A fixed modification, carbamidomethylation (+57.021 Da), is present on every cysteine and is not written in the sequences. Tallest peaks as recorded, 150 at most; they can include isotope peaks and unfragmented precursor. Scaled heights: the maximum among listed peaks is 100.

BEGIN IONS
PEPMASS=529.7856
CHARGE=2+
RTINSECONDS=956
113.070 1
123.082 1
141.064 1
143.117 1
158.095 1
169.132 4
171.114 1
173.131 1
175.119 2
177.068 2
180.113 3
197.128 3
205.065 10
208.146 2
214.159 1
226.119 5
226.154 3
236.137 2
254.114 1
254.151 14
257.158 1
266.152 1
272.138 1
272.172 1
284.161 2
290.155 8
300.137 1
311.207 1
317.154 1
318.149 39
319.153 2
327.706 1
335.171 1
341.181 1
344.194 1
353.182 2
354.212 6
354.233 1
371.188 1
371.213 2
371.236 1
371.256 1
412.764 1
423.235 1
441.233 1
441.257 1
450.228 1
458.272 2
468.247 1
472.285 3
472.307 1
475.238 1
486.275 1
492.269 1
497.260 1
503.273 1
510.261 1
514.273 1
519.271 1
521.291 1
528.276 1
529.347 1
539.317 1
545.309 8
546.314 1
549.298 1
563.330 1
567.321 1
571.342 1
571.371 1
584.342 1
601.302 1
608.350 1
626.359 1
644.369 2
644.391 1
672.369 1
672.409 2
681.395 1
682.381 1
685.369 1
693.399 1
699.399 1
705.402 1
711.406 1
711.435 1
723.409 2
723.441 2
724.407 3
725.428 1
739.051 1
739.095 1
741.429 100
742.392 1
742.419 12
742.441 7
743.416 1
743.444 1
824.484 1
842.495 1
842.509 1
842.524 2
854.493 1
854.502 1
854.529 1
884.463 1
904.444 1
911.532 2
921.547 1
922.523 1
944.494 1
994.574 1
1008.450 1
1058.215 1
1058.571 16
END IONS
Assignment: M[Oxidation]GIPVSSPVR
Match confidence: secure
Mods: oxidation on M1 | Formula: C45H79N13O14S | Calculated mass: 1057.5590 Da | Explained intensity: 77% | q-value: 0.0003 | Order not fixed by the main ion series: P8-V9
Assignments: 141.064 b2-CH4SO+; 143.117 internal-GI-CO; 158.095 y1-NH3+; 169.132 internal-PV-CO; 171.114 internal-GI; 175.119 y1+; 177.068 a2+; 197.128 internal-PV; 205.065 b2+; 254.151 b3-CH4SO+; 257.158 y2-NH3+; 266.152 internal-PVS-H2O; 284.161 internal-PVS; 290.155 a3+; 300.137 b3-H2O+; 318.149 b3+; 319.153 b3+ isotope; 354.212 y3-NH3+; 371.188 internal-PVSS; 371.213 y7++; 371.236 y3+; 441.257 y4-NH3+; 458.272 y4+; 468.247 internal-PVSSP; 486.275 a5+; 514.273 b5+; 545.309 y5+; 546.314 y5+ isotope; 567.321 internal-PVSSPV; 601.302 b6+; 626.359 y6-H2O+; 644.369 y6+; 723.409 y7-H2O+; 724.407 y7-NH3+; 741.429 y7+; 742.441 y7+ isotope; 743.444 y7+ 2nd isotope; 854.502 y8+; 884.463 b9+; 911.532 y9+; 1058.571 p+

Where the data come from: Sample details: organism: Mycobacterium bovis BCG; medium: Sauton medium; extract: SDS-PAGE gel band, in-gel trypsin digest. The protease here was trypsin. The instrument was TripleTOF 5600.